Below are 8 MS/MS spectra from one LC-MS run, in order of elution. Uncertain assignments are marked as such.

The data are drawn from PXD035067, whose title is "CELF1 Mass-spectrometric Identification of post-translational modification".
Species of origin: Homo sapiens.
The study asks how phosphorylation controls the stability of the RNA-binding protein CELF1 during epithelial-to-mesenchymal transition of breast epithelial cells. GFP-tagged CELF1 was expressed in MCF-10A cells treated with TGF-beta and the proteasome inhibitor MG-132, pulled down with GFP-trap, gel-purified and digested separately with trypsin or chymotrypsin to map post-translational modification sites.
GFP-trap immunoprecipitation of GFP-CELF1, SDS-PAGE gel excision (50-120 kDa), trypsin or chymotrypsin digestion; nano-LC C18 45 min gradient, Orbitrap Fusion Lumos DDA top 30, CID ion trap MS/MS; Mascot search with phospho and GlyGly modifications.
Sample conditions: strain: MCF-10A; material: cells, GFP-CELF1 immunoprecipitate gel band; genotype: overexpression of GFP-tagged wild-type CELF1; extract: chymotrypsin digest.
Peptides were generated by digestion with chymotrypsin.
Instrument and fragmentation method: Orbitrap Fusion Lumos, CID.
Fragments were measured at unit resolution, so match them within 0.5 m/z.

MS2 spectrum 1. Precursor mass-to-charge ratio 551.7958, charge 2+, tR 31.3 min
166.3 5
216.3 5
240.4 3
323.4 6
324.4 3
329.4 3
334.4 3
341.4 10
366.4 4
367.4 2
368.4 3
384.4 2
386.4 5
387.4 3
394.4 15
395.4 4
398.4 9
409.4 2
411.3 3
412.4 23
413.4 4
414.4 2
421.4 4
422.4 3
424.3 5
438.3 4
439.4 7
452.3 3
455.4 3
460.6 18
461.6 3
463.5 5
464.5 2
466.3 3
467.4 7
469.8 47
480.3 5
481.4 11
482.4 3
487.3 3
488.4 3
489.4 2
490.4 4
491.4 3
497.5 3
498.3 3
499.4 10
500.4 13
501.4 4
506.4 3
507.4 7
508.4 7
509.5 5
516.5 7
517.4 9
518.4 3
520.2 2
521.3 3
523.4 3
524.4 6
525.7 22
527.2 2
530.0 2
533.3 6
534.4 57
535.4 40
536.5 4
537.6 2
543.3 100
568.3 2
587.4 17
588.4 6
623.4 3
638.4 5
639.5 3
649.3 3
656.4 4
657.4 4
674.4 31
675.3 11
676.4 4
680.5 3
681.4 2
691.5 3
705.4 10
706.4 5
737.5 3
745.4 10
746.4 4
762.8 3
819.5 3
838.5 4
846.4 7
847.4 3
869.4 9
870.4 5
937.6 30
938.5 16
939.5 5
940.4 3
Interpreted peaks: y1 +F (166.3); y3 +TV (366.4); y4 +N (480.3); y6 +PQ (705.4); y7 +N (819.5); b4 (398.4); b6 +PQ (623.4); b7 +N (737.5); b8 +T (838.5); b9 +V (937.6); y6 M+1 (706.4); b9 M+1 (938.5)
Rank 1: VALNPQNTVF [very low, 35%] or other [medium, 65%]

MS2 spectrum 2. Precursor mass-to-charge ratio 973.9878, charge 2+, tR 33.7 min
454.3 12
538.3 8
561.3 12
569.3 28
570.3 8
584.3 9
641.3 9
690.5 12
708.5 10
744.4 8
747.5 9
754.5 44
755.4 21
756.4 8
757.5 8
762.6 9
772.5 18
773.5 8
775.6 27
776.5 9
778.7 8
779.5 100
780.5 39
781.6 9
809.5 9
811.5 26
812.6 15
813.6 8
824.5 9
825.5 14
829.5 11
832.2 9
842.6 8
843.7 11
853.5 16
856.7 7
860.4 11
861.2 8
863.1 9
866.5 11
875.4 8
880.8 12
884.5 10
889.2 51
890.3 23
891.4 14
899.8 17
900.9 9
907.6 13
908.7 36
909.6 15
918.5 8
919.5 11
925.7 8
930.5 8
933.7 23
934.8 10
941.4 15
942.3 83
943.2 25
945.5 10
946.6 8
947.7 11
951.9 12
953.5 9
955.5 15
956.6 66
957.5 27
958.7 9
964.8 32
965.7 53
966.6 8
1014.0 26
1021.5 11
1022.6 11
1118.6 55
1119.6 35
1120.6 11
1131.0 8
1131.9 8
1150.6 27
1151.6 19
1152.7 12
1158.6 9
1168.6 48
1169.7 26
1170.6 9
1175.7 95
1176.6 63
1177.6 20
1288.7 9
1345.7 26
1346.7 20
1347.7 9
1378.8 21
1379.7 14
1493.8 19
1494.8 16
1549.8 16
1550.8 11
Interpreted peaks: y4 (454.3); y5 +D (569.3); y7 +PI (779.5); y8 +Q (907.6); y10 +GG (1021.5); y11 +P (1118.6); y12 +G (1175.7); y13 +L (1288.7); y14 +G (1345.7); y16 +GM[Oxidation] (1549.8); y16 2+ (775.6); y17 2+ +I (832.2); y19 2+ +GG (889.2); y20 2+ +L (945.5); b9 (772.5); b10 +G (829.5); b14 (1168.6); b16 +PI (1378.8); b17 +D (1493.8); b20 2+ +ANH (908.7); y12-NH3 (1158.6); b7-H2O (584.3); b8-H2O (641.3); b9-H2O (754.5); b10-H2O (811.5); b13-H2O (1022.6); b14-H2O (1150.6); a9 (744.4); precursor-H2O 2+ (964.8); y5 M+1 (570.3); b9-H2O M+1 (755.4); b9 M+1 (773.5); y7 M+1 (780.5); b10-H2O M+1 (812.6); y11 M+1 (1119.6); b14 M+1 (1169.7); y12 M+1 (1176.6); y14 M+1 (1346.7); b16 M+1 (1379.7); b17 M+1 (1494.8); y16 M+1 (1550.8)
Rank 1: GLGGIGM[Oxidation]GLGPGGQPIDANHL [high, 99%]
Elemental formula: C83H135N25O27S
Protein's organism: Homo sapiens
Specificity: one end was not made by the enzyme

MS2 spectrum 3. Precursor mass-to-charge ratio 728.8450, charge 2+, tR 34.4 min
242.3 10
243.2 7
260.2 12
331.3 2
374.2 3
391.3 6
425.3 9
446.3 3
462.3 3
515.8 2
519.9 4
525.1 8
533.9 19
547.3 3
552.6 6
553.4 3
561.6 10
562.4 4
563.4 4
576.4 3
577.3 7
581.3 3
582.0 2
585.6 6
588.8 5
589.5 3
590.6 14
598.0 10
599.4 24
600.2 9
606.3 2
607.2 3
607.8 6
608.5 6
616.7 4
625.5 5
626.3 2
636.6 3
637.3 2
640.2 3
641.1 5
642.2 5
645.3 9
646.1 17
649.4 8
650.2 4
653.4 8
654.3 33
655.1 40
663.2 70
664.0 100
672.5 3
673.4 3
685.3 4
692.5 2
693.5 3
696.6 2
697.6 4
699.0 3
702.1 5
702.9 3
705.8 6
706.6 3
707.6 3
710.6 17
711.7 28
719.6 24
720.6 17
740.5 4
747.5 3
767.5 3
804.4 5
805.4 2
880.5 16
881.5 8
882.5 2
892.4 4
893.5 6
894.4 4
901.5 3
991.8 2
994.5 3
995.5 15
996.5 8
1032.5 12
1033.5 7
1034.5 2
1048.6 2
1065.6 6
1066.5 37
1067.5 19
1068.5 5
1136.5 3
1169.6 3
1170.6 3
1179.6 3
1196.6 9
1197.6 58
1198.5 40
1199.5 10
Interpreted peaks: y3 +MQL (391.3); y4 +A (462.3); y5 +N[Deamidated] (577.3); y8 +GGL (804.4); y10 +PM (1032.5); b4 (425.3); b6 +PM (653.4); b8 +GG (767.5); b9 +L (880.5); b10 +N[Deamidated] (995.5); b11 +A (1066.5); b11 2+ (533.9); b12 +M (1197.6); b12 2+ (599.4); b13 2+ +Q (663.2); y2-H2O (242.3); y3-NH3 (374.2); b11-H2O (1048.6); b12-H2O (1179.6); y2 or a3 (260.2); y8 M+1 (805.4); b9 M+1 (881.5); b10 M+1 (996.5); y10 M+1 (1033.5); b11 M+1 (1067.5); b12 M+1 (1198.5)
Rank 1: SSLHPMGGLN[Deamidated]AMQL [high, 98%]
Elemental formula: C61H101N17O20S2
Protein's organism: Homo sapiens

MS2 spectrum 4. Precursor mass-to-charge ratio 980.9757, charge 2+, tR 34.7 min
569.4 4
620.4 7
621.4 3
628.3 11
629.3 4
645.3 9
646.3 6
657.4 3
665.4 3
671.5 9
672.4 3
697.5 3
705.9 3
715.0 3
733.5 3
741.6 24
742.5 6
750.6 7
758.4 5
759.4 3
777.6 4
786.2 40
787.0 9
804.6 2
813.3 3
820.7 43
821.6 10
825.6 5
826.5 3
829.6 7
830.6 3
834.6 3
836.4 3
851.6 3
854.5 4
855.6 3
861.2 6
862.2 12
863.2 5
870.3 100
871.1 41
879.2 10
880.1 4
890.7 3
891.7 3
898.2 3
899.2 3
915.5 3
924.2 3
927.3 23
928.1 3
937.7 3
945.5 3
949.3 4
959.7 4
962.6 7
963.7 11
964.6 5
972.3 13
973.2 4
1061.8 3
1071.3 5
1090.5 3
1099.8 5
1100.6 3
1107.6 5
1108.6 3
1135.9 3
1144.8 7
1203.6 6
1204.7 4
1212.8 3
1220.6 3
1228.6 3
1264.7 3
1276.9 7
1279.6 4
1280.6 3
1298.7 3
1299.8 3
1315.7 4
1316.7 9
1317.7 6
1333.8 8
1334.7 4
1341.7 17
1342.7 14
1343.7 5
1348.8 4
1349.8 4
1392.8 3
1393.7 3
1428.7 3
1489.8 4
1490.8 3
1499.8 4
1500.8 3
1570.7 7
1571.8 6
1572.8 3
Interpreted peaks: y6 (620.4); y7 +I (733.5); y11 (1264.7); y12 +Q (1392.8); b5 (569.4); b10 (1228.6); b11 +I (1341.7); b12 +S (1428.7); b13 +A (1499.8); b14 +A (1570.7); y6 M+1 (621.4); b11 M+1 (1342.7); y12 M+1 (1393.7); b13 M+1 (1500.8); b14 M+1 (1571.8)
Rank 1: AQQLQQQM[Oxidation]QQISAASVW [fairly high, 90%]
Elemental formula: C83H133N25O28S
Protein's organism: Homo sapiens
Specificity: one end was not made by the enzyme

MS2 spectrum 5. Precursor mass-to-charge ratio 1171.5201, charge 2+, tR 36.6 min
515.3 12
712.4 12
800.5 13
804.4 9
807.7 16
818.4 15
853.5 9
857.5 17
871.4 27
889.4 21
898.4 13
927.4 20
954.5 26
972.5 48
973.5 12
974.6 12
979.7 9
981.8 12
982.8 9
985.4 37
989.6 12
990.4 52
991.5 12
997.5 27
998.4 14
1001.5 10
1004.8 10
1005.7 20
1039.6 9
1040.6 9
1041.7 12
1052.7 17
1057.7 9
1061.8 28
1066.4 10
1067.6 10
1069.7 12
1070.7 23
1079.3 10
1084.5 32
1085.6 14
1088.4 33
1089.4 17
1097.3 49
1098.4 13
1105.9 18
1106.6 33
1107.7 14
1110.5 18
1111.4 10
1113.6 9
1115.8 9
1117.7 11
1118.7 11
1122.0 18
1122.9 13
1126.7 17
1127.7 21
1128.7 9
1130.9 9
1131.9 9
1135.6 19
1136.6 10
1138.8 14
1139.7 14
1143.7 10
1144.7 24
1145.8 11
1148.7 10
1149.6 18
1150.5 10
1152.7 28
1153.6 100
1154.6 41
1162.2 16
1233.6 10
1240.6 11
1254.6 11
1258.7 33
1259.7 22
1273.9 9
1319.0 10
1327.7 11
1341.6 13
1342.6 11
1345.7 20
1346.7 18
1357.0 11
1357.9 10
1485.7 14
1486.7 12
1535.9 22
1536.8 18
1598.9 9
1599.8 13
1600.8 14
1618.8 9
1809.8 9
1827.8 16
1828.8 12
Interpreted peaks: y10 (997.5); y11 +S (1084.5); y13 +GL (1254.6); y14 +S (1341.6); y16 +GS (1485.7); y17 +L (1598.9); y20 +N[Deamidated]GG (1827.8); b6 (515.3); b10 (857.5); b12 +GS (1001.5); b13 +S (1088.4); b15 +GL (1258.7); b16 +S (1345.7); b19 +N[Deamidated]GT (1618.8); y20-H2O (1809.8); b15-H2O (1240.6); b16-H2O (1327.7); b19-H2O (1600.8); y10 M+1 (998.4); y11 M+1 (1085.6); b13 M+1 (1089.4); b15 M+1 (1259.7); y14 M+1 (1342.6); b16 M+1 (1346.7); y16 M+1 (1486.7); y20 M+1 (1828.8)
Rank 1: AGMAALN[Deamidated]GGLGSSGLSN[Deamidated]GTGSTM[Oxidation]EAL [fairly high, 85%] or other [very low, 15%]
Elemental formula: C93H156N26O40S2
Protein's organism: Homo sapiens

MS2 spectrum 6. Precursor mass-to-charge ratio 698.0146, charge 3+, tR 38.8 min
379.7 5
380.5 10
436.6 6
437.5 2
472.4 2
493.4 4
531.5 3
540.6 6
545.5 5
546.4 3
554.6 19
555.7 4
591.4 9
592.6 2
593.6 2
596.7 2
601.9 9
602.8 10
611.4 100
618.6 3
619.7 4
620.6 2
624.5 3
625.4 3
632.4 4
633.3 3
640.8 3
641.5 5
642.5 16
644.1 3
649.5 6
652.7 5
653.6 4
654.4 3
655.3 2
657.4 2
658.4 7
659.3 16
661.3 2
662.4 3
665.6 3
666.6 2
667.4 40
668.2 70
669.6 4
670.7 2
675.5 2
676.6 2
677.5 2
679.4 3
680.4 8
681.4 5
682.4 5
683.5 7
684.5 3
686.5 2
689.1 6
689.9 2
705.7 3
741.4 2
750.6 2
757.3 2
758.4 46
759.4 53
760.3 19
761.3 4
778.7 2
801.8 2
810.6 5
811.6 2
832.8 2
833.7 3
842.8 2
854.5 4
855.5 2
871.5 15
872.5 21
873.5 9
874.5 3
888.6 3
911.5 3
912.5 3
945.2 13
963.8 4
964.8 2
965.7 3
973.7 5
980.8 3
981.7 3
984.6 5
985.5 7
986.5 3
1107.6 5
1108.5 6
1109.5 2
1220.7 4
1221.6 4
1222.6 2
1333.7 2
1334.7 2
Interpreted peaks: y5 (661.3); y6 +P (758.4); y7 +L (871.5); y8 +L (984.6); b6 (683.5); b11 (1108.5); b11 2+ (554.6); b12 +L (1221.6); b12 2+ (611.4); b13 2+ +L (668.2); b12-H2O 2+ or b12-NH3 2+ (602.8); b13-H2O 2+ or b13-NH3 2+ (659.3); b6 M+1 (684.5); b11 M+1 (1109.5); b12 M+1 (1222.6)
Rank 1: QQN[Deamidated]TPIGDGPVLLPDNHYL [low, 40%] or QQNTPIGDGPVLLPDN[Deamidated]HYL [very low, 30%] or QQ[Deamidated]NTPIGDGPVLLPDNHYL [very low, 10%] or other [very low, 20%]
Localization is not certain.

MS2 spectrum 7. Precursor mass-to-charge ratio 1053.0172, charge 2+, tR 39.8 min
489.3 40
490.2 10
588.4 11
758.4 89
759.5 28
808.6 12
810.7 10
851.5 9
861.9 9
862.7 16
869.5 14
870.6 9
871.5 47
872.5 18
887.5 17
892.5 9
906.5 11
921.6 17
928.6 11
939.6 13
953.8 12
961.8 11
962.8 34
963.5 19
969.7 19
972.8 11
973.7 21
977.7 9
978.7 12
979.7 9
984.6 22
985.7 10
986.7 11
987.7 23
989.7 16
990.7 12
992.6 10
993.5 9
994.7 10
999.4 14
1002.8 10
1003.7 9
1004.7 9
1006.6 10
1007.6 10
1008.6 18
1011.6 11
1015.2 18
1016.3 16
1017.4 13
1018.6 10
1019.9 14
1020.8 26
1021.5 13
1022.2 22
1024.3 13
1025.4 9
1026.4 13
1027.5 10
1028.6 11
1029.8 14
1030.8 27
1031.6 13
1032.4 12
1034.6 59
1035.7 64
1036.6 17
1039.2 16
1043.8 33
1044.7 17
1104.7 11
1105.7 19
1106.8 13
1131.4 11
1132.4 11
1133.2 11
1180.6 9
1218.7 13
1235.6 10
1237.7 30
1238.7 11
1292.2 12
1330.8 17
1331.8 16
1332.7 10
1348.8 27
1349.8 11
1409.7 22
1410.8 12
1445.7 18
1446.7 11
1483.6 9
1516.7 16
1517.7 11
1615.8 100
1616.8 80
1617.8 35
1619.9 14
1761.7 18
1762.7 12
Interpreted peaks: y4 (489.3); y5 +V (588.4); y8 +VIA (871.5); y10 +SM[Oxidation] (1105.7); b8 (928.6); b9 +A (999.4); b13 (1445.7); b14 +A (1516.7); b15 +V (1615.8); precursor-H2O 2+ (1043.8); y4 M+1 (490.2); y8 M+1 (872.5); y10 M+1 (1106.8); b13 M+1 (1446.7); b14 M+1 (1517.7); b15 M+1 (1616.8)
Rank 1: KQENVEAEASM[Oxidation]VIAVPEPF picked at isotope +1 [high, 99%]
Elemental formula: C92H146N22O32S
Protein's organism: Homo sapiens

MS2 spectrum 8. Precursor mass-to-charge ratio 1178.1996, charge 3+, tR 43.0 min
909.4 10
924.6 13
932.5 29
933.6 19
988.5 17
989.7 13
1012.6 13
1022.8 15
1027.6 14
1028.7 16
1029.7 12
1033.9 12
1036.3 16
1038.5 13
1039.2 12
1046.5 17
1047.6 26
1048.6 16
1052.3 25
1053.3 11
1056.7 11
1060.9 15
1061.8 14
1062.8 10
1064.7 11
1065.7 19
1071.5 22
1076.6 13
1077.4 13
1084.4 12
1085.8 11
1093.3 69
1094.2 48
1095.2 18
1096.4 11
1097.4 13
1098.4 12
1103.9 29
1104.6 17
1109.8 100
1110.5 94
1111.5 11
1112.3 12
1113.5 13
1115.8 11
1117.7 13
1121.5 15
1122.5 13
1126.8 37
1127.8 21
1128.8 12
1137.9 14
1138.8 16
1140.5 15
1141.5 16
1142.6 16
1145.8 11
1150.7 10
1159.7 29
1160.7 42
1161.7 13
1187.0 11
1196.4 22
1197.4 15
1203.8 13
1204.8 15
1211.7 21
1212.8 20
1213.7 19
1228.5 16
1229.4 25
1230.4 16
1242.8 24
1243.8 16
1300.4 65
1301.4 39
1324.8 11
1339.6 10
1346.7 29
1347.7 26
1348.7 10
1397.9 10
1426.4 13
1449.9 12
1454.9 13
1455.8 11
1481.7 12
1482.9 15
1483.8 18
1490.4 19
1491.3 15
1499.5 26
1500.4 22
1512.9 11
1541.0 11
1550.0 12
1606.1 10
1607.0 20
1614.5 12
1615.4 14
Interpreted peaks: y8 (932.5); y9 +D (1047.6); y10 +I (1160.7); y12 +GE (1346.7); y26 2+ (1426.4); y29 2+ +DFN (1614.5); b10 (1140.5); b12 +AK (1339.6); b14 +AA (1481.7); b20 2+ (1093.3); b23 2+ +GEI (1242.8); b24 2+ +D (1300.4); b27 2+ +GNK (1449.9); b28 2+ +V (1499.5); b29 2+ +T (1550.0); y30 3+ or b31 3+ (1109.8); y8 M+1 (933.6); y9 M+1 (1048.6); y10 M+1 (1161.7); y12 M+1 (1347.7)
Rank 1: GFVDFNSEEDAKAAKEAMEDGEIDGNKVTLDW picked at isotope +2 [high, 98%]
Elemental formula: C152H228N38O57S
Protein's organism: Homo sapiens